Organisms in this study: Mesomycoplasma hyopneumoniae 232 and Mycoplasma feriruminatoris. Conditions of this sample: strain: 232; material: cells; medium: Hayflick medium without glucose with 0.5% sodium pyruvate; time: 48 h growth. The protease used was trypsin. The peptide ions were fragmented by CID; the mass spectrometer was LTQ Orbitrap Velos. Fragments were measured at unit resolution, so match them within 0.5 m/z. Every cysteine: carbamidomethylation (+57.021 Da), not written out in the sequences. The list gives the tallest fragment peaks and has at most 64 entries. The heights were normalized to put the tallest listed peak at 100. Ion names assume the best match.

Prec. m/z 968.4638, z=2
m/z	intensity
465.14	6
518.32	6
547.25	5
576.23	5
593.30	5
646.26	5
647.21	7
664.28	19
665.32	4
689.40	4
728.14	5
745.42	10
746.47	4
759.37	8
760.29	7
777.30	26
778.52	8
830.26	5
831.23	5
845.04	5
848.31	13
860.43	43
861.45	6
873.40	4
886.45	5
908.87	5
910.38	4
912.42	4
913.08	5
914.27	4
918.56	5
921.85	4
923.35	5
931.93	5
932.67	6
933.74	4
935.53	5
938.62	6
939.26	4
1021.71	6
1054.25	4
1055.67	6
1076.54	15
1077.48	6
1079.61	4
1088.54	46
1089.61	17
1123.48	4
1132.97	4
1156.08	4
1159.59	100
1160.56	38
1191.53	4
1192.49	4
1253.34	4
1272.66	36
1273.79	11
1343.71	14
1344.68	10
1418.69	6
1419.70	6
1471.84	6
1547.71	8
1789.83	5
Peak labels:
* 518.32 = y4
* 745.42 = y6
* 860.43 = y7
* 1088.54 = y9
* 1159.59 = y10
* 1272.66 = y11
* 1343.71 = y12
* 1471.84 = y13
* 465.14 = b4
* 593.30 = b5
* 664.28 = b6
* 777.30 = b7
* 848.31 = b8
* 1076.54 = b10
* 1191.53 = b11
* 1418.69 = b13
* 1547.71 = b14
* 1789.83 = b16
* 576.23 = b5-NH3
* 646.26 = b6-H2O
* 647.21 = b6-NH3
* 759.37 = b7-H2O
* 665.32 = b6 M+1
* 746.47 = y6 M+1
* 861.45 = y7 M+1
* 1077.48 = b10 M+1
* 1089.61 = y9 M+1
* 1160.56 = y10 M+1
* 1273.79 = y11 M+1
* 1344.68 = y12 M+1
* 1419.70 = b13 M+1
Peptide call: N(deam)DYAQAIAEVDNIEEIK, good
PTMs: deamidation on N1
Molecular formula: C83H130N20O33
Theoretical neutral mass: 1934.9109 Da
Intensity explained: 76%
Protein match: Uncharacterized protein (mhp313, Q600Z0)
Precursor neutral mass: 1934.913 Da